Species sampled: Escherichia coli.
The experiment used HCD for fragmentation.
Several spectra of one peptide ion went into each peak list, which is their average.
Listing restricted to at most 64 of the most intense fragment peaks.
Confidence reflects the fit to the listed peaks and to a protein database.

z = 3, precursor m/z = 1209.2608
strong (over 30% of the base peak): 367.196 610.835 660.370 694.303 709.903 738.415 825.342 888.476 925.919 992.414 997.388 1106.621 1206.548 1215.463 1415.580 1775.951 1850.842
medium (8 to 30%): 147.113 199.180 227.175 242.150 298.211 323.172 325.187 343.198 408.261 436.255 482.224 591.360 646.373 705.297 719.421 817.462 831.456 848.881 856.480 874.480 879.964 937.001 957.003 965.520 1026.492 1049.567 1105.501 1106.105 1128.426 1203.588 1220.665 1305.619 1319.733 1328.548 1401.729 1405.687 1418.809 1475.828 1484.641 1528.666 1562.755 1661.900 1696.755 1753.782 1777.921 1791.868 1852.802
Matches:
1. IIAVGHQHHLNVVGWNPGPALSISMGDMPDDGYK | high
Modified residues: none | Chemical formula: C161H245N45O47S2 | Intensity explained: 76% | Bond coverage: 25 of 33 | From protein: Putative glucose-6-phosphate 1-epimerase (yeaD, P39173) | Residues: 228-261
Assigned peaks: {"b16 2+": 888.476, "y18 2+": 925.919, "y6": 694.303, "y11": 1215.463, "b12 2+": 660.370, "b16": 1775.951, "y7": 825.342, "b13 2+": 709.903, "y13": 1415.580, "y18": 1850.842, "b14 2+": 738.415, "y3": 367.196, "b11 2+": 610.835, "b10": 1106.621, "y9": 997.388, "b18 2+": 965.520, "internal-PGPAL": 436.255, "b13": 1418.809, "b12": 1319.733, "y16": 1696.755, "y4": 482.224, "b3": 298.211, "internal-PGPA": 323.172, "y10": 1128.426, "b15 2+": 831.456, "b8": 856.480, "y12": 1328.548, "b16-NH3 2+": 879.964, "a2": 199.180, "b15": 1661.900, "y1": 147.113, "y14": 1528.666, "b2": 227.175, "b18-NH3 2+": 957.003, "b20 2+": 1049.567, "b21 2+": 1106.105, "y17": 1753.782, "b11": 1220.665, "b7": 719.421, "b17 2+": 937.001, "b14": 1475.828, "b6": 591.360, "y16 2+": 848.881}